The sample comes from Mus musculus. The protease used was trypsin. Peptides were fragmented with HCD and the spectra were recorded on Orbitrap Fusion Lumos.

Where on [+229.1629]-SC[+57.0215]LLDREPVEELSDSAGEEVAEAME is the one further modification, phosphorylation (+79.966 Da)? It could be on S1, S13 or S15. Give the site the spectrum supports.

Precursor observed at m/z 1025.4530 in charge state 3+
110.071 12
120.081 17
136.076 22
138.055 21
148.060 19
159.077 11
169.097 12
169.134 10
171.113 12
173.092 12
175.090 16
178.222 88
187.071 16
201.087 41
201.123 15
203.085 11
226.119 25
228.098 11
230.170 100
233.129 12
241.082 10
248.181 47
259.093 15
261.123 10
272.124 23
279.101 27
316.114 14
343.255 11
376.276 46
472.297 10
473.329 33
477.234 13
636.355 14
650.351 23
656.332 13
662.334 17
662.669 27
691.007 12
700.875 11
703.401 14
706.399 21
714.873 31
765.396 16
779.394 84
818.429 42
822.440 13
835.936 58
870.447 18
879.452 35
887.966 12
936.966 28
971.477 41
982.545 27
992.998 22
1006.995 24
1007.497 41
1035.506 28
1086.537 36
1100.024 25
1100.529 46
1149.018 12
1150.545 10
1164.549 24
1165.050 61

There is a fit between b13^2 at 879.452 and b14^2 at 936.966 and S15, and none between b13^2 at 879.452 and b14^2 at 936.966 and S13. The signal assigned to b11^2 at 779.394, b5 at 818.429 and b12^2 at 835.936 is compatible with S15 and not with S1. S15 is the site: [+229.1629]-SC[+57.0215]LLDREPVEELSDS[+79.9663]AGEEVAEAME.

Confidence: fairly confident, 95%
Could also be: [+229.1629]-SC[+57.0215]LLDREPVEELS[+79.9663]DSAGEEVAEAME, doubtful, 5%
Interpreted peaks under the best match: 148.060 [y1]; 230.170 [intact tag]; 272.124 [internal AEA]; 279.101 [y2]; 316.114 [internal GEE]; 477.234 [b2]; 650.351 [b9^2]; 703.401 [b4]; 714.873 [b10^2]; 779.394 [b11^2]; 818.429 [b5]; 835.936 [b12^2]; 870.447 [b13-H2O^2]; 879.452 [b13^2]; 936.966 [b14^2]; 971.477 [b15-H3PO4^2]; 1006.995 [b16-H3PO4^2]; 1007.497 [b16-H3PO4^2 iso1]; 1035.506 [b17-H3PO4^2]; 1086.537 [b7-NH3]; 1100.024 [b18-H3PO4^2]; 1100.529 [b18-H3PO4^2 iso1]; 1149.018 [b18^2]; 1164.549 [b19-H3PO4^2]; 1165.050 [b19-H3PO4^2 iso1]